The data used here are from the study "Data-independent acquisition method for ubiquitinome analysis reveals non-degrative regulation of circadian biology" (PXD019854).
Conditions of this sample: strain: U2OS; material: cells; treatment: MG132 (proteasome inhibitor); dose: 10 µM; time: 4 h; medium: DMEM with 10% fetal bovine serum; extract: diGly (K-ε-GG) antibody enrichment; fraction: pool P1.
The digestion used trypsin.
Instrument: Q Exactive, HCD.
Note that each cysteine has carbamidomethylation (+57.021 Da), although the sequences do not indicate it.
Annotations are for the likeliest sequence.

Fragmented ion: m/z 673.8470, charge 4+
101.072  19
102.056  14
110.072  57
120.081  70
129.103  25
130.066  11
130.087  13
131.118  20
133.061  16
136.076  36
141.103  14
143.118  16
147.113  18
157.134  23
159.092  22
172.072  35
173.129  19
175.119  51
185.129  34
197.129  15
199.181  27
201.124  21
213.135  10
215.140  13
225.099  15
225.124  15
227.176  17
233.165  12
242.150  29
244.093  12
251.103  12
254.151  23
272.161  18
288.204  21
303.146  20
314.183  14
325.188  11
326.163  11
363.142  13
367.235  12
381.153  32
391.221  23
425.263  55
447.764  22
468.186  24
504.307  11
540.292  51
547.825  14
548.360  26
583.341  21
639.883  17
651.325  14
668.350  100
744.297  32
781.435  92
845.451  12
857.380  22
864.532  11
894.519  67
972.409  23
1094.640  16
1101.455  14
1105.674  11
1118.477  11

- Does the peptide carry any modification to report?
  Yes, record a diglycine remnant of ubiquitin on K10.

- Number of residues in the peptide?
  22 residues long.

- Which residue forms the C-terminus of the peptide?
  Arginine, written R.

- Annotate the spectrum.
  175.119 y1 | 288.204 y2 | 425.263 y3 | 213.135 y3 2+ | 540.292 y4 | 668.350 y5 | 781.435 y6 | 391.221 y6 2+ | 894.519 y7 | 447.764 y7 2+ | 504.307 y8 2+ | 1094.640 y9 | 547.825 y9 2+ | 583.341 y10 2+ | 639.883 y11 2+ | 244.093 b2 | 381.153 b3 | 468.186 b4 | 744.297 b6 | 857.380 b7 | 972.409 b8 | 1101.455 b9 | 651.325 y5-NH3 | 326.163 y5-NH3 2+ | 363.142 b3-H2O | 157.134 int(AL-CO) | 173.129 int(SI-CO) | 185.129 int(AL) | 199.181 int(IL-CO) | 201.124 int(SI) | 225.099 int(HS) | 227.176 int(IL) | 242.150 int(LQ) | 254.151 int(LAS-H2O) | 272.161 int(LAS) | 314.183 int(K(gg)A) | 101.072 immonium Q | 102.056 immonium E | 110.072 immonium H | 120.081 immonium F

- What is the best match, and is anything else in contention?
  * DQHSFELDEK(gg)ALASILLQDHIR - 99%